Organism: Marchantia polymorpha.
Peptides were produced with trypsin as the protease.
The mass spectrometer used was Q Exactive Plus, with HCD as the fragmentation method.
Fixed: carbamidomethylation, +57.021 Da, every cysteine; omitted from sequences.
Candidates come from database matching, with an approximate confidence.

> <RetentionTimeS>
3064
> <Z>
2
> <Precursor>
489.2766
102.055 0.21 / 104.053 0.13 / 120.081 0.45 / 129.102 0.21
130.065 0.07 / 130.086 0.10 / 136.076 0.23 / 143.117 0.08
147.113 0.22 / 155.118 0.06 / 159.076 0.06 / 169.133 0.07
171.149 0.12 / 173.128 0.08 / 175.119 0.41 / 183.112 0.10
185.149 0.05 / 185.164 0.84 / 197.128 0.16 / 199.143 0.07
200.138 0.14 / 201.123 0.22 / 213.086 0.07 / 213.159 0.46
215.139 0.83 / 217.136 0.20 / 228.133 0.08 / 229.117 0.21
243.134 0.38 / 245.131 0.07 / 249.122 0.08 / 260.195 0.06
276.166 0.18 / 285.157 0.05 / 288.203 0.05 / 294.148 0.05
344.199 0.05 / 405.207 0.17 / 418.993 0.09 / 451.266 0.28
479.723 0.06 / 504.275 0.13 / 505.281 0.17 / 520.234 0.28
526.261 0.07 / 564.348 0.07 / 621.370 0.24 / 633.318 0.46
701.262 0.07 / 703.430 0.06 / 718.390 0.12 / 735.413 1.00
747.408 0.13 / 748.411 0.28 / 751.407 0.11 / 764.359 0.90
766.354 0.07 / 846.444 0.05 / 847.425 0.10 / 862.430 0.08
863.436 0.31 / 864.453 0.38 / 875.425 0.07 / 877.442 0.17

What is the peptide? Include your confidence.
- LENGIYLR (prob. 99%)

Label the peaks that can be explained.
175.119 y1
288.203 y2
451.266 y3
564.348 y4
621.370 y5
735.413 y6
864.453 y7
243.134 b2
718.390 y6-17
846.444 y7-18
847.425 y7-17
215.139 a2
285.157 internal NGI
102.055 imm. E
136.076 imm. Y

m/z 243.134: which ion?
At m/z 243.134 the ion is b2, which denotes the first 2 residues (LE), charge 1+.

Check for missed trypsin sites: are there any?
No missed cleavages.

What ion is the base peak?
For m/z 735.413, the assignment is y6: the last 6 residues (NGIYLR), charge 1+.